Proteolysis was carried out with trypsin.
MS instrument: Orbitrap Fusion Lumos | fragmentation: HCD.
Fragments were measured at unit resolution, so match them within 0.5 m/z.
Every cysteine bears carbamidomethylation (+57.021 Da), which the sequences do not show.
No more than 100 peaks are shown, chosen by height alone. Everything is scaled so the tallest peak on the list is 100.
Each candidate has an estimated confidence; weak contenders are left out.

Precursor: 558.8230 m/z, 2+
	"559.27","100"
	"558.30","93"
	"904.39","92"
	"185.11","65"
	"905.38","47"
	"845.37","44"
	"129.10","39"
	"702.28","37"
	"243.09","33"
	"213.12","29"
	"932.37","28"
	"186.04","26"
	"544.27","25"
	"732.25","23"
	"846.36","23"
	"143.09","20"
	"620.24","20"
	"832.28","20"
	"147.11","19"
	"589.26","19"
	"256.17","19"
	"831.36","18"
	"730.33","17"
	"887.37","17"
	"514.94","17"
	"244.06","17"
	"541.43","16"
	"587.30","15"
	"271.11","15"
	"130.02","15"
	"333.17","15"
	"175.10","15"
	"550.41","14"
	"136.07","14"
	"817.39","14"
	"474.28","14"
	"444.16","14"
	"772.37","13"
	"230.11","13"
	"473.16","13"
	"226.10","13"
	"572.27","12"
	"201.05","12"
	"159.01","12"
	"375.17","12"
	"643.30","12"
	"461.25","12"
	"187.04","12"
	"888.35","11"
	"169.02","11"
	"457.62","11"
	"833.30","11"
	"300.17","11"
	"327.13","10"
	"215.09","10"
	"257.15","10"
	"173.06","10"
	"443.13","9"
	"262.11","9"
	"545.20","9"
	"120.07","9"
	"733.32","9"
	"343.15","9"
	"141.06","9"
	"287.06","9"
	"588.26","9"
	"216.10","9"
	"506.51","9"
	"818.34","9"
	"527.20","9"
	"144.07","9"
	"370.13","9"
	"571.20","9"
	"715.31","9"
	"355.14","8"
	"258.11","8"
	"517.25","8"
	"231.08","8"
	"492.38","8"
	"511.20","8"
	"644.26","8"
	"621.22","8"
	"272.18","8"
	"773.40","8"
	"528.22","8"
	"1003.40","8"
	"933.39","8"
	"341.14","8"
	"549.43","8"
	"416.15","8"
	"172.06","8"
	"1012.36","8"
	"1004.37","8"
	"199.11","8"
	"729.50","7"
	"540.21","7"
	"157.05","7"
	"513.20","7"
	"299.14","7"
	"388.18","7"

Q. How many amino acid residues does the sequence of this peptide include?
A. 11 residues.

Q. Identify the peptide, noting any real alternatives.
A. {"LVSSSVAIANR": "99%"}

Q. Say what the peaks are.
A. 157.05 = y1-H2O; 175.10 = y1; 185.11 = a2; 213.12 = b2; 271.11 = y2-H2O; 300.17 = b3; 473.16 = y4; 474.28 = b5; 544.27 = y5; 545.20 = y5 iso1; 643.30 = y6; 730.33 = y7; 817.39 = y8; 818.34 = y8 iso1; 904.39 = y9; 905.38 = y9 iso1; 1003.40 = y10

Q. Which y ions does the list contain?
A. y1, y4, y5, y6, y7, y8, y9 and y10.

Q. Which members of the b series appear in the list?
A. b2, b3 and b5.

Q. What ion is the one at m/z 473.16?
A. The ion y4 accounts for m/z 473.16: the last 4 residues (IANR), charge 1+.